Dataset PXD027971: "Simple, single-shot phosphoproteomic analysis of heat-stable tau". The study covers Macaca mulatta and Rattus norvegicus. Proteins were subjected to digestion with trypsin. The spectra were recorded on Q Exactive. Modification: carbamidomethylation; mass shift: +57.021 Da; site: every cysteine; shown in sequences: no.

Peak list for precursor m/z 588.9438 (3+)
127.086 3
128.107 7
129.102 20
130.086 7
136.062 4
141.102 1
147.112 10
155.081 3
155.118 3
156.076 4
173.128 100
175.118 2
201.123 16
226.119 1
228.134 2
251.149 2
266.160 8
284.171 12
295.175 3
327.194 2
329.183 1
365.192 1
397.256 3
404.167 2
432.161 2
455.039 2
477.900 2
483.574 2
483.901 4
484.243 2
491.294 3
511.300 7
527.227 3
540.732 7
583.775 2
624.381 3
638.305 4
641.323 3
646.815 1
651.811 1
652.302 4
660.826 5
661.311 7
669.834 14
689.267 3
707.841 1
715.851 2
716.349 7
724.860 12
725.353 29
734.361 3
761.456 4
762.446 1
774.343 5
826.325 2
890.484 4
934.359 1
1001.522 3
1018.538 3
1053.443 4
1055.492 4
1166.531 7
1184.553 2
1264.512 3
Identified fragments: y(1) at 147.112; y(2) at 284.171; y(3) at 397.256; y(4) at 511.300; y(5) at 624.381; y(7) at 890.484; y(8) at 1018.538; b(2) at 201.123; b(3) at 329.183; y(1)-H2O at 129.102; y(1)-NH3 at 130.086; y(2)-H2O at 266.160; y(8)-NH3 at 1001.522; y(11)-H3PO4 2+ at 641.323; y(12)-H3PO4 2+ at 669.834; y(13)-NH3 2+ at 774.343; a(2) at 173.128; int(VQ) at 228.134; int(HI) at 251.149; int(HIN) at 365.192
Peptide matches:
1. TVQGS[Phospho]GHQEHINIHK - 0.99
Mods: phosphorylation on S5
Chemical formula: C71H114N25O26P
Monoisotopic mass: 1763.8104 Da
Mass error: -0.5 ppm
Intensity explained: 56%
Backbone bonds with an ion: 9 of 14
Residues whose order the peaks leave open: T1-V2, G4-H7, E9-H10